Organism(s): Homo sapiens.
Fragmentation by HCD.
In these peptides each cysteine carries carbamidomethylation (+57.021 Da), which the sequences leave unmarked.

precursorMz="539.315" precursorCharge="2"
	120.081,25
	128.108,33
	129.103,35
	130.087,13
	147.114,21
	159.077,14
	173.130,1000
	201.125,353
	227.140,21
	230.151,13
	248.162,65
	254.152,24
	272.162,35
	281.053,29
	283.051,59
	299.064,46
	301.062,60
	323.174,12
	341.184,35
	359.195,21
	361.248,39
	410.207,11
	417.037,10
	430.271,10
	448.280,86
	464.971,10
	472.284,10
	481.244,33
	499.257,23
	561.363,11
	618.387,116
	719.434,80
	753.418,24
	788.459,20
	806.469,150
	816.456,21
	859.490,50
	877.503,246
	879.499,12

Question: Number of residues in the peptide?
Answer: 11 residues long.

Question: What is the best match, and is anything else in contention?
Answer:
  SLASTGLSLTK (prob. 99%)

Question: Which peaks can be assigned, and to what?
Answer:
  173.130 a2
  201.125 b2
  877.503 y9
  806.469 y8
  618.387 y6
  448.280 y4
  719.434 y7
  248.162 y2
  859.490 y9-H2O
  361.248 y3
  129.103 y1-H2O
  341.184 b4-H2O
  272.162 b3
  254.152 b3-H2O
  499.257 b6-H2O
  359.195 b4
  147.114 y1
  788.459 y8-H2O
  159.077 int(AS)
  130.087 y1-NH3
  230.151 y2-H2O
  561.363 y5
  430.271 y4-H2O